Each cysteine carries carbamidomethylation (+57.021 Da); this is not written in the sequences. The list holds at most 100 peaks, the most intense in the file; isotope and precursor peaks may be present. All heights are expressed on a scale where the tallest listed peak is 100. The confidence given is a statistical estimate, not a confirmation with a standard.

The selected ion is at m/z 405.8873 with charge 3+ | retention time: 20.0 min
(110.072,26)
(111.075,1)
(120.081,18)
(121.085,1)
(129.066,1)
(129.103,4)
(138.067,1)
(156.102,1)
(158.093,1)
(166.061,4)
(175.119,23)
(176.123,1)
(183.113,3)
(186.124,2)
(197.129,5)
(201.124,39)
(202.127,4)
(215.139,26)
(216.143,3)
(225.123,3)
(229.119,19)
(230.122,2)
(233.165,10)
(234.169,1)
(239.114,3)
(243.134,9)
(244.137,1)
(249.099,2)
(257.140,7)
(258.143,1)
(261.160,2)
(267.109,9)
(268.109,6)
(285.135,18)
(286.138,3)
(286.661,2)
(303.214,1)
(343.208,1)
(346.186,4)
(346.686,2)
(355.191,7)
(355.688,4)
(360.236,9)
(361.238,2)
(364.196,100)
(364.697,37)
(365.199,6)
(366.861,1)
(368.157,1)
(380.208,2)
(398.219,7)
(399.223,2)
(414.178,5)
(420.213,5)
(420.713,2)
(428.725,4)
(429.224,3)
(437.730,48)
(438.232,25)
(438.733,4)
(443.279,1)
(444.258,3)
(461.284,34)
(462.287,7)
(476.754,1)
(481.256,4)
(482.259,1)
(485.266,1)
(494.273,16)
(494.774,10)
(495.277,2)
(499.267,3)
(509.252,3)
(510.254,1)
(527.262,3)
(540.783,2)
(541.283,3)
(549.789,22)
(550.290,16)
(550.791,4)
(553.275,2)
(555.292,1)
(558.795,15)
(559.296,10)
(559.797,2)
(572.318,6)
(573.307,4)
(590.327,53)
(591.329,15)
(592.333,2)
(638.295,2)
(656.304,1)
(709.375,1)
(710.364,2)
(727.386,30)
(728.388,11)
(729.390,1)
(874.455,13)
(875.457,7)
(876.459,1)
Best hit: VEIFHETGKR
Chance of being right: 99%
Alternatives: none found
Modified residues: none | Calculated monoisotopic mass: 1214.6408 Da | Precursor mass error: -0.6 ppm | Matched intensity: 91% | Bonds covered: 9 of 9 | Observed mass: 1214.640 Da | Order not fixed by the main ion series: none
Assignments:
110.072 → Imm-H
111.075 → Imm-H isotope
120.081 → Imm-F
121.085 → Imm-F isotope
158.093 → y1-NH3
175.119 → y1
176.123 → y1 isotope
186.124 → internal GK
201.124 → a2
202.127 → a2 isotope
215.139 → internal EI-CO
216.143 → internal EI-CO isotope
225.123 → internal EI-H2O
229.119 → b2
230.122 → b2 isotope
233.165 → internal IF-CO
234.169 → internal IF-CO isotope
239.114 → internal HE-CO
243.134 → internal EI
244.137 → internal EI isotope
249.099 → internal HE-H2O
257.140 → internal FH-CO
258.143 → internal FH-CO isotope
261.160 → internal IF
267.109 → internal HE
285.135 → internal FH
286.138 → internal FH isotope
286.661 → y5-H2O 2+
303.214 → y2
343.208 → y3-NH3
355.191 → y6-H2O 2+
360.236 → y3
361.238 → y3 isotope
364.196 → y6 2+
364.697 → y6 2+ isotope
365.199 → y6 2+ 2nd isotope
368.157 → internal HET
398.219 → internal IFH
399.223 → internal IFH isotope
414.178 → internal FHE
428.725 → y7-H2O 2+
429.224 → y7-H2O 2+ isotope
437.730 → y7 2+
438.232 → y7 2+ isotope
438.733 → y7 2+ 2nd isotope
444.258 → y4-NH3
461.284 → y4
462.287 → y4 isotope
485.266 → y8-H2O 2+
494.273 → y8 2+
494.774 → y8 2+ isotope
495.277 → y8 2+ 2nd isotope
527.262 → internal EIFH
549.789 → y9-H2O 2+
550.290 → y9-H2O 2+ isotope
550.791 → y9-H2O 2+ 2nd isotope
558.795 → y9 2+
559.296 → y9 2+ isotope
559.797 → y9 2+ 2nd isotope
572.318 → y5-H2O
590.327 → y5
591.329 → y5 isotope
592.333 → y5 2nd isotope
709.375 → y6-H2O
710.364 → y6-NH3
727.386 → y6
728.388 → y6 isotope
729.390 → y6 2nd isotope
874.455 → y7
875.457 → y7 isotope
876.459 → y7 2nd isotope

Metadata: Recorded for this sample: run type: standard. How were the ions fragmented? By HCD. The peptides are synthetic standards.